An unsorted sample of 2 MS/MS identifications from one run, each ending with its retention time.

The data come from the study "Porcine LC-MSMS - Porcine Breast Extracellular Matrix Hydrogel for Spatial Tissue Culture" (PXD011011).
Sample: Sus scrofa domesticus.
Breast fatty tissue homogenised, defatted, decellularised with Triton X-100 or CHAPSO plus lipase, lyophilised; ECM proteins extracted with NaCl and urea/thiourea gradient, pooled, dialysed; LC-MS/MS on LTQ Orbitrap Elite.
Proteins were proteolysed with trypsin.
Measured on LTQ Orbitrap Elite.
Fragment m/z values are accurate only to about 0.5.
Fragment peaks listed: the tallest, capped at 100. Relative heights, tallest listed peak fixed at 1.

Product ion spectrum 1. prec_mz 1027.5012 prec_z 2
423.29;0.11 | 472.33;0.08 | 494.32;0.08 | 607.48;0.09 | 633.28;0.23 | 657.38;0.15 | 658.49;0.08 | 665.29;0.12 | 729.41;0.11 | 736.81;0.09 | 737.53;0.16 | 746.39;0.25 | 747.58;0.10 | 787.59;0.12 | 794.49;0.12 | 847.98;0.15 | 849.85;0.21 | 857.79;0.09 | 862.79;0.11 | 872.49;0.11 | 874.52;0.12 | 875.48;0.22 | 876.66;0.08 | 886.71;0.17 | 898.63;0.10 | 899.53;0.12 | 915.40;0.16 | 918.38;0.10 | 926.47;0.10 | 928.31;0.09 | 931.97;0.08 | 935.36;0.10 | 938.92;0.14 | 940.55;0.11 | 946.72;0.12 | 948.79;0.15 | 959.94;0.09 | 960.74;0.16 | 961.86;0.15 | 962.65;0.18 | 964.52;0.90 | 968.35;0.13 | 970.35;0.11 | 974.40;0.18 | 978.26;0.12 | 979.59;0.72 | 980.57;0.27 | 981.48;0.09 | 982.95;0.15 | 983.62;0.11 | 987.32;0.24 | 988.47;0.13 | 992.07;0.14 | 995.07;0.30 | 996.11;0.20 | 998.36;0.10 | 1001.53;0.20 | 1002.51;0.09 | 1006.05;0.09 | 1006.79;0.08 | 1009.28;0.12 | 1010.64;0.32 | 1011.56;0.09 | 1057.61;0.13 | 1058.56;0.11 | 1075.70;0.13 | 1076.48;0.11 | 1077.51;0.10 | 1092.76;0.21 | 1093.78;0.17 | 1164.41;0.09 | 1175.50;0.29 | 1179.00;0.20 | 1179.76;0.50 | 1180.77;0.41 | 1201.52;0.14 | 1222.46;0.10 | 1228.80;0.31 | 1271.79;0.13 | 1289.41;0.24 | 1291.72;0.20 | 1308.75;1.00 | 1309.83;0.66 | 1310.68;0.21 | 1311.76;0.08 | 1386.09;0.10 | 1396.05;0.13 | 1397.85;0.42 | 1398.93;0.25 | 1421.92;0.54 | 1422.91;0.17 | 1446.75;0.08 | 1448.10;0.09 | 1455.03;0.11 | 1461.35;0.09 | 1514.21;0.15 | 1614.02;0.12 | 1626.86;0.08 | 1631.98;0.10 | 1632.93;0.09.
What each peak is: 423.29 = y3; 494.32 = y4; 607.48 = y5; 979.59 = y8; 1092.76 = y9; 1179.76 = y10; 1308.75 = y11; 1421.92 = y12; 633.28 = b5; 746.39 = b6; 875.48 = b7; 1291.72 = y11-17; 729.41 = b6-17; 1057.61 = b9-18; 1075.70 = y9-17 or b9; 747.58 = b6 isotope; 876.66 = b7 isotope; 980.57 = y8 isotope; 1093.78 = y9 isotope; 1180.77 = y10 isotope; 1309.83 = y11 isotope; 1422.91 = y12 isotope
Peptide call: DLEM(ox)QIESLNEELAYLK
Confidence: near certain, 99%
Eluted at 175.2 min

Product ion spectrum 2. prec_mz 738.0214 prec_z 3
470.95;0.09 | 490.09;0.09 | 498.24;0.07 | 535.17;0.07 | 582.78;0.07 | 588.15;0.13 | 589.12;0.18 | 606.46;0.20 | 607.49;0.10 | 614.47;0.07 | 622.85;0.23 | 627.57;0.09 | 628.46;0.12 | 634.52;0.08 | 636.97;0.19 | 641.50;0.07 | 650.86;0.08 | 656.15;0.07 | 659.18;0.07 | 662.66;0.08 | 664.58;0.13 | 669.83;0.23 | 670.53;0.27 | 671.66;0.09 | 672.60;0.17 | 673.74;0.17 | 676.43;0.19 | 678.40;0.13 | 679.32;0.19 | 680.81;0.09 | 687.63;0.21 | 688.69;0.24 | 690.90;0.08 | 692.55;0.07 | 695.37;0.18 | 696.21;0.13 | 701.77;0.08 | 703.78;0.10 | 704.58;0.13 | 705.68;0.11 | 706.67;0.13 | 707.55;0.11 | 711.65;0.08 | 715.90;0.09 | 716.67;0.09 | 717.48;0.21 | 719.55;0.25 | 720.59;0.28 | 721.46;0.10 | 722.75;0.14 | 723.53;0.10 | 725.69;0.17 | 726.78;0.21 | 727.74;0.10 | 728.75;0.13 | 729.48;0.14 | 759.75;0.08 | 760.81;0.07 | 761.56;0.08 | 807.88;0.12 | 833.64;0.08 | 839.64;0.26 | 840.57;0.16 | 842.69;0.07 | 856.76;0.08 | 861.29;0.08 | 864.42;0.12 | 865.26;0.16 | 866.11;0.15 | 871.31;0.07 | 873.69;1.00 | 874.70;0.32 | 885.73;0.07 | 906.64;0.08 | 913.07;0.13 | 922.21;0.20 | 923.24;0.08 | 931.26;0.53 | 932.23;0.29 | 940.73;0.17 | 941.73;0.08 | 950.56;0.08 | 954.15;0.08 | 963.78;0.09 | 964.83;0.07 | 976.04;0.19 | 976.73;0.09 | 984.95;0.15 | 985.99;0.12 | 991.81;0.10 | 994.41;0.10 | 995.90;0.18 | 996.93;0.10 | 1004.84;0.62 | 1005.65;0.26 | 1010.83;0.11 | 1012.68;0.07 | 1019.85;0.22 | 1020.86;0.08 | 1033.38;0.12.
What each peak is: 676.43 = y5; 717.48 = y11^2; 873.69 = y14^2; 931.26 = y15^2; 1004.84 = y16^2; 636.97 = b11^2; 906.64 = b15^2; 678.40 = b6 or b12-18^2
Peptide call: GFFDPNTHENLTYM(ox)QLLR
Confidence: near certain, 99%
Eluted at 133.8 min